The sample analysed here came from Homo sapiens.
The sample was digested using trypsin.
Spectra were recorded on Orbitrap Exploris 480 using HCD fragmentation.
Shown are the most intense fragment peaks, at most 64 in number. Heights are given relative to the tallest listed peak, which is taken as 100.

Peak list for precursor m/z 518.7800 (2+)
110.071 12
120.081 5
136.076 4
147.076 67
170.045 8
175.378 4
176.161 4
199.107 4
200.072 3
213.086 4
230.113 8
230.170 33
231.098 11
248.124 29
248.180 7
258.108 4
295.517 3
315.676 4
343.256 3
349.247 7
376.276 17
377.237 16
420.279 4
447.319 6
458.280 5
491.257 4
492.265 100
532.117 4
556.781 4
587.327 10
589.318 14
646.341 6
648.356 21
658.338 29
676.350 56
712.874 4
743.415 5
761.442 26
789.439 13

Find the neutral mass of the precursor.
1035.545 Da. Working: subtract the proton mass 1.00728 from the m/z, then multiply by 2.

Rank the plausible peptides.
[TMT6plex]-FDPSLTQ - confident

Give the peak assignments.
120.08 immonium F, 147.08 y1, 213.09 internal-DP, 230.11 y2-H2O, 230.17 intact tag, 231.10 y2-NH3, 248.12 y2, 349.25 a1, 377.24 b1, 492.27 b2, 589.32 b3, 648.36 a4, 658.34 b4-H2O, 676.35 b4, 761.44 a5, 789.44 b5